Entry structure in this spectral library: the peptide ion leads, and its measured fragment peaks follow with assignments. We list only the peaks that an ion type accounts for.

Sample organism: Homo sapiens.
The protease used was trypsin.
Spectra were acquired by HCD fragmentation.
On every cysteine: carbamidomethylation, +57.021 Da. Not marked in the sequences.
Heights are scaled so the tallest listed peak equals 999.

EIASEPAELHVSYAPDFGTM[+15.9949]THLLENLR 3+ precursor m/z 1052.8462
110.071; I=105 = H immonium
175.118; I=177 = y1
199.070; I=210 = internal SE-H2O
215.138; I=999 = a2
217.081; I=99 = internal SE
225.122; I=145 = b2-H2O
237.133; I=87 = internal HV
243.133; I=471 = b2
296.159; I=272 = b3-H2O
298.138; I=235 = internal EPA
314.169; I=219 = b3
383.190; I=221 = b4-H2O
401.200; I=121 = b4
402.245; I=252 = y3
447.760; I=111 = y7++
498.281; I=83 = y8++
512.234; I=283 = b5-H2O
530.244; I=157 = b5
531.289; I=284 = y4
548.281; I=243 = internal PAELH
571.801; I=84 = y9++
622.326; I=85 = y10++
644.371; I=525 = y5
647.348; I=235 = internal PAELHV
650.833; I=155 = y11++
692.367; I=220 = y12-CH4SO++
724.366; I=454 = y12++
757.451; I=398 = y6
798.407; I=257 = y14-CH4SO++
830.409; I=601 = y14++
865.920; I=158 = y15++
894.516; I=292 = y7
958.979; I=89 = y17-CH4SO++
959.475; I=152 = y17-CH4SO++ 13C
972.139; I=177 = y26+++
972.468; I=417 = y26+++ 13C
990.973; I=329 = y17++
995.558; I=238 = y8
1031.511; I=212 = y18-H2O++
1040.508; I=215 = y18++
1046.844; I=446 = prec-H2O+++
1077.036; I=160 = y19-CH4SO++
1077.528; I=321 = b10
1109.037; I=343 = y19++
1142.606; I=82 = y9
1165.580; I=89 = y20++
1166.084; I=213 = y20++ 13C
1176.585; I=196 = b11
1236.666; I=84 = y11-CH4SO
1282.152; I=336 = y23-CH4SO++
1300.654; I=120 = y11
1301.663; I=127 = y11 13C
1305.131; I=93 = y23-H2O++
1314.154; I=736 = y23++
1378.664; I=86 = y24++
1379.154; I=200 = y24++ 13C
1422.177; I=142 = y25++
1425.704; I=138 = y26-CH4SO++
1447.739; I=135 = y12
1457.698; I=188 = y26++
1479.711; I=120 = b14-H2O
1497.718; I=231 = b14
1595.808; I=127 = y14-CH4SO
1659.804; I=331 = y14
1730.845; I=111 = y15
Posterior probability: 99%

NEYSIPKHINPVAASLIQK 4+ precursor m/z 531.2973
110.072; I=88 = H immonium
129.102; I=113 = y1-H2O
136.076; I=298 = Y immonium
147.113; I=110 = y1
212.103; I=37 = internal AAS-H2O
216.098; I=267 = a2
226.083; I=97 = b2-H2O
230.114; I=36 = internal AAS
242.150; I=88 = internal VAA
244.093; I=345 = b2
257.160; I=97 = y2-H2O
258.143; I=175 = y2-NH3
275.172; I=205 = y2
325.188; I=77 = internal INP
343.198; I=154 = internal AASL
365.193; I=660 = internal HIN
385.245; I=35 = internal ASLI
388.257; I=243 = y3
399.540; I=89 = b10+++
399.875; I=94 = b10+++ 13C
407.159; I=118 = b3
462.245; I=135 = internal HINP
476.178; I=98 = b4-H2O
494.185; I=33 = b4
501.340; I=180 = y4
588.375; I=311 = y5
589.262; I=92 = b5-H2O
590.346; I=164 = internal PKHIN
598.807; I=335 = b10++
659.413; I=293 = y6
687.398; I=114 = internal PKHINP
730.446; I=999 = y7
758.461; I=93 = y14++
802.421; I=29 = b15-H2O++
926.570; I=68 = y9
Posterior probability: 99%

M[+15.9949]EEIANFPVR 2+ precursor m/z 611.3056
120.082; I=90 = F immonium
169.134; I=25 = internal PV-CO
175.120; I=170 = y1
197.129; I=40 = internal PV
213.088; I=109 = b2-CH4SO
249.091; I=195 = a2
259.075; I=171 = b2-H2O
277.087; I=443 = b2
342.131; I=121 = b3-CH4SO
354.216; I=91 = y3-NH3
371.243; I=305 = y3
406.130; I=488 = b3
491.223; I=32 = a4
518.311; I=191 = y4
519.213; I=36 = b4
579.304; I=102 = prec-CH4SO++
632.357; I=368 = y5
703.393; I=999 = y6
816.477; I=693 = y7
927.503; I=36 = y8-H2O
945.520; I=555 = y8
1074.562; I=155 = y9
Posterior probability: 99%